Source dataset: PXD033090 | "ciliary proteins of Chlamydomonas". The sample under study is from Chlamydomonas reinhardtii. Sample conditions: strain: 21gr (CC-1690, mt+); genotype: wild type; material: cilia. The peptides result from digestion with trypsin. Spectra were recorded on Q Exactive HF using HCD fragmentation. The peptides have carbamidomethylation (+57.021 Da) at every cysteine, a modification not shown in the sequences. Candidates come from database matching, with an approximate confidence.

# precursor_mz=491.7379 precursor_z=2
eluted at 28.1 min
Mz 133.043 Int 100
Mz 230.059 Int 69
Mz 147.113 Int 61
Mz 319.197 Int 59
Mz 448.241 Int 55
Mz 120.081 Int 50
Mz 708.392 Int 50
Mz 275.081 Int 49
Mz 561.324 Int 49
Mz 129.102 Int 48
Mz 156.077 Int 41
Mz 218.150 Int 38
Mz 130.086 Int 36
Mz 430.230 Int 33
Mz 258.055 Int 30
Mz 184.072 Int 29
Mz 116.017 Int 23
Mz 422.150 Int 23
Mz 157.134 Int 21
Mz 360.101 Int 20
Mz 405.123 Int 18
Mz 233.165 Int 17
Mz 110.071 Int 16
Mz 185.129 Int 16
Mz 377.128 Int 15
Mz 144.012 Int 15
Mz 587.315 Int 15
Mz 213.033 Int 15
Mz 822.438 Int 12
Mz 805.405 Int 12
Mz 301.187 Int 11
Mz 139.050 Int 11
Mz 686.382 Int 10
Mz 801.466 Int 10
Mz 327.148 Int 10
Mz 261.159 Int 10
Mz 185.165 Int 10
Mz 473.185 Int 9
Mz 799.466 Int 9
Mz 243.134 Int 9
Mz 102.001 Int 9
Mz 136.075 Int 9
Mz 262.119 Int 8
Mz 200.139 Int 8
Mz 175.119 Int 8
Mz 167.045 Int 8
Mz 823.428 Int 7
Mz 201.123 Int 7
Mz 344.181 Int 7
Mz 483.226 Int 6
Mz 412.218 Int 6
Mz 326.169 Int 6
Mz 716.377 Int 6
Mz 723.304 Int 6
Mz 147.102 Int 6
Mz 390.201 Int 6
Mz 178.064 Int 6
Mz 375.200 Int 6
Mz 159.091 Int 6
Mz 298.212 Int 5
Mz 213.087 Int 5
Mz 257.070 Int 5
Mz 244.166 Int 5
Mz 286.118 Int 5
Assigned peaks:
120.081 → immonium F
129.102 → y1-H2O
130.086 → y1-NH3
133.043 → a1
147.113 → y1
200.139 → y2-H2O
201.123 → y2-NH3
218.150 → y2
233.165 → internal-FL-CO
243.134 → internal-LE
257.070 → b2-H2O
258.055 → b2-NH3
261.159 → internal-FL
262.119 → internal-NF
275.081 → b2
301.187 → y3-H2O
319.197 → y3
326.169 → internal-LET-H2O
344.181 → internal-LET
375.200 → internal-NFL
390.201 → internal-FLE
405.123 → b3-NH3
422.150 → b3
430.230 → y4-H2O
448.241 → y4
483.226 → precursor-NH3^2+
561.324 → y5
708.392 → y6
805.405 → y7-NH3
822.438 → y7
Candidate sequences: {"CNFLETAK": "99%"}
PTMs: only the fixed ones | Chemical formula: C42H67N11O14S | Calculated mass: 981.4590 Da | Precursor error: +2.3 ppm | Bond coverage: 7 of 7 | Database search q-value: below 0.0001 | From protein: Dynein 16 kDa light chain, flagellar outer arm (Q39592) | Residues: 70-77 | Organism: Chlamydomonas reinhardtii | Neutral mass: 981.461 Da | Residues the ladder does not order: none
Looks chimeric with: AILVASGAGPK (2+), giving b2 185.129, y2 244.166, b3 298.212, y7 587.315, y8 686.382, y9 799.466